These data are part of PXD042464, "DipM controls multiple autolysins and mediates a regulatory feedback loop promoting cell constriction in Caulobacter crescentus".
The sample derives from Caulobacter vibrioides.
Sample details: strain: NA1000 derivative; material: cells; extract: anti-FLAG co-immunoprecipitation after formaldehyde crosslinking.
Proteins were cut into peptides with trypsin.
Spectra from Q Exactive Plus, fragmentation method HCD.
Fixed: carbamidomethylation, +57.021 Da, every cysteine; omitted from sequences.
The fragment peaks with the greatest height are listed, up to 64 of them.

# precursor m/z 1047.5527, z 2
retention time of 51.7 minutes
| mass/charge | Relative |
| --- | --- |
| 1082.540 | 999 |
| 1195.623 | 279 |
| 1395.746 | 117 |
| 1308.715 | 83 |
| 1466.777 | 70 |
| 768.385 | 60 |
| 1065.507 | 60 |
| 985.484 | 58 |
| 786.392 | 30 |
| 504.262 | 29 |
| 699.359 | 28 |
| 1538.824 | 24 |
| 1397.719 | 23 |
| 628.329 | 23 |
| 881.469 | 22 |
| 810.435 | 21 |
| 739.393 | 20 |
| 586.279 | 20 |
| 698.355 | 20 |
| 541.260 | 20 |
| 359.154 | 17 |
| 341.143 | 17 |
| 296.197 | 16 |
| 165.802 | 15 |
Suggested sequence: GVLSAEAASILPPGAQQPTMR
Confidence in the match: good, 90%
Not ruled out: n/a
Modifications: none
Calculated monoisotopic mass: 2093.0939 Da
Explained intensity: 91%
Bond coverage: 7 of 20
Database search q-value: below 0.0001
Species: Caulobacter vibrioides
Precursor neutral mass: 2093.091 Da
Order not shown by the fragments: G1-A7, P13-Q17, P18-R21
Peaks accounted for:
359.154,SAEA internal
504.262,y4+
628.329,b7+
699.359,b8+
768.385,b9-H2O+
786.392,b9+
881.469,b10-H2O+
985.484,y9+
1065.507,y10-NH3+
1082.540,y10+
1195.623,y11+
1308.715,y12+
1395.746,y13+
1466.777,y14+